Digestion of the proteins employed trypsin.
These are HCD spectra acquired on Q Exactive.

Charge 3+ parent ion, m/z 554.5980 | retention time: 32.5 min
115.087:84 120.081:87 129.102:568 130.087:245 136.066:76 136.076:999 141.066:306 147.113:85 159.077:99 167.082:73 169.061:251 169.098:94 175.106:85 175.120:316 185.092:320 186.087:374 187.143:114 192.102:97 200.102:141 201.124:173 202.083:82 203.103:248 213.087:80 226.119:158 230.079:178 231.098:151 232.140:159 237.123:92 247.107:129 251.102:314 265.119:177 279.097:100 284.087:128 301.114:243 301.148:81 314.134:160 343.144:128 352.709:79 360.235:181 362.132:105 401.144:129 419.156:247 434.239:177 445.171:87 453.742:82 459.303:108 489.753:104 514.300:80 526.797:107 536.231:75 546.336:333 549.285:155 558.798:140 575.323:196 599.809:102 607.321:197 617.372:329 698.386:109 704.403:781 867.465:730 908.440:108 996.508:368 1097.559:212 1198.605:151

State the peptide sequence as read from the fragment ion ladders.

The neutral mass of the precursor (m/z 554.5980, 3+) is 1660.772 Da.

We read the y series from the C-terminus, starting from water plus a proton (19.018):
y1 175.120: +156.102 = R
y2 232.140: +57.020 = G
y3 360.235: +128.095 = K
y4 459.303: +99.068 = V
y5 546.336: +87.033 = S
y6 617.372: +71.036 = A
y7 704.403: +87.031 = S
y8 867.465: +163.062 = Y
y9 996.508: +129.043 = E
y10 1097.559: +101.051 = T
y11 1198.605: +101.046 = T
Between the last y ion and the whole peptide (MH+): 463.17 = a stretch that the mass alone does not identify

The b-ion series, read from the N-terminus, with a start of 1.007 (one proton):
b2 186.087: +185.080 = perhaps A + N, or G + Q (order unknown)
b3 301.114: +115.027 = D

Joining the ladders at b 301.114 and y 1198.605: 163.07 = Y

Result: [185.080]DYTTEYSASVKGR, incomplete where a mass is shown.

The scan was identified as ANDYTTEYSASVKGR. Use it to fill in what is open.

AN accounts for the 185.080 gap (calc. 185.080).
Calculated mass 1660.769 Da; observed 1660.772 Da.

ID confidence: 99%
What each peak is: 136.076 -> Imm-Y | 141.066 -> int(SA-H2O) | 159.077 -> int(SA) | 169.061 -> b(2)-NH3 | 175.106 -> int(TT-CO) | 175.120 -> y(1) | 185.092 -> int(TT-H2O) | 186.087 -> b(2) | 202.083 -> int(ND-CO) | 203.103 -> int(TT) | 213.087 -> int(TE-H2O) | 230.079 -> int(ND) | 231.098 -> int(TE) | 232.140 -> y(2) | 237.123 -> int(YT-CO) | 247.107 -> int(YT-H2O) | 251.102 -> int(YS) | 265.119 -> int(YT) | 279.097 -> int(DY) | 284.087 -> b(3)-NH3 | 301.114 -> b(3) | 352.709 -> y(7) 2+ | 360.235 -> y(3) | 434.239 -> y(8) 2+ | 459.303 -> y(4) | 489.753 -> y(9)-H2O 2+ | 546.336 -> y(5) | 549.285 -> y(10) 2+ | 599.809 -> y(11) 2+ | 617.372 -> y(6) | 704.403 -> y(7) | 867.465 -> y(8) | 996.508 -> y(9) | 1097.559 -> y(10) | 1198.605 -> y(11)